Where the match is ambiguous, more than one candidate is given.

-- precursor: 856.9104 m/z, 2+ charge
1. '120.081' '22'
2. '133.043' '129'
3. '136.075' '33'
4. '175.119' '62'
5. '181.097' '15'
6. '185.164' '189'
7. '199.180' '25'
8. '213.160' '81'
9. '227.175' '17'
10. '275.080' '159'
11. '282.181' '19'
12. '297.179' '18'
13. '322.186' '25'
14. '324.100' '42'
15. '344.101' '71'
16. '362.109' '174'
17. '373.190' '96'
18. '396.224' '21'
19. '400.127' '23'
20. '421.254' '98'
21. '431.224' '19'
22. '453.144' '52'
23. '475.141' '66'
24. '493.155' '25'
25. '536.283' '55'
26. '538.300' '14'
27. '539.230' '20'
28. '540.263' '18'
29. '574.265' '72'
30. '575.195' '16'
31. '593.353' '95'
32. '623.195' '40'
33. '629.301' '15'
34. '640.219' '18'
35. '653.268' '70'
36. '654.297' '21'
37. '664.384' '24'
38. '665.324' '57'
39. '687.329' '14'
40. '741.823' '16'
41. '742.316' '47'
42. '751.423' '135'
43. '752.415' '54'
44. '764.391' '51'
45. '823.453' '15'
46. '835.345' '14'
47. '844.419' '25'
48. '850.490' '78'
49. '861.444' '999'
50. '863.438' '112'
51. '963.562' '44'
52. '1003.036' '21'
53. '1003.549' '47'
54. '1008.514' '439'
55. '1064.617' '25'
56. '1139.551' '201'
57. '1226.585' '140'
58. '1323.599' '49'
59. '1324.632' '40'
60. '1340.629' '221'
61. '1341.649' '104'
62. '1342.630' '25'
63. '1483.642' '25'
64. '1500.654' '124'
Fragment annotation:
immonium F: 120.081
immonium C(cam): 133.043
y1+: 175.119
a2+: 185.164
b2+: 213.160
internal-C[Carbamidomethyl]N: 275.080
y2+: 322.186
internal-C[Carbamidomethyl]NS-H2O: 344.101
internal-C[Carbamidomethyl]NS: 362.109
b3+: 373.190
y3+: 421.254
y7++: 431.224
internal-C[Carbamidomethyl]NSM: 493.155
y4+: 536.283
internal-PVEDV: 540.263
b5+: 574.265
y5+: 665.324
internal-PVEDVF: 687.329
y12-H2O++: 741.823
y12-NH3++: 742.316
y6+: 764.391
b7-NH3+: 835.345
y7-NH3+: 844.419
y7+: 861.444
y8+: 1008.514
y9+: 1139.551
y10+: 1226.585
y11-NH3+: 1323.599
y11+: 1340.629
y12-NH3+: 1483.642
y12+: 1500.654
Top candidate: VIC[Carbamidomethyl]NSMFPVEDVFR
Probability correct: 99%
Modified residues: carbamidomethylation on C3
Explained intensity: 73%
Cleavages seen: 12 of 13
Observed mass: 1711.806 Da
Order taken from the database: V1-I2

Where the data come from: Organism of origin: Homo sapiens. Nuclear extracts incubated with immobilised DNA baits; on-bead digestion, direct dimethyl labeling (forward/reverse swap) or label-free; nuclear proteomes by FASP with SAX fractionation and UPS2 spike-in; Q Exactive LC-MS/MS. Conditions of this sample: strain: K562; treatment: none (nuclear proteome); extract: nuclear extract, FASP digest; method: label-free, SAX fractionation; fraction: SAX pH 4. Peptide fragmentation: HCD.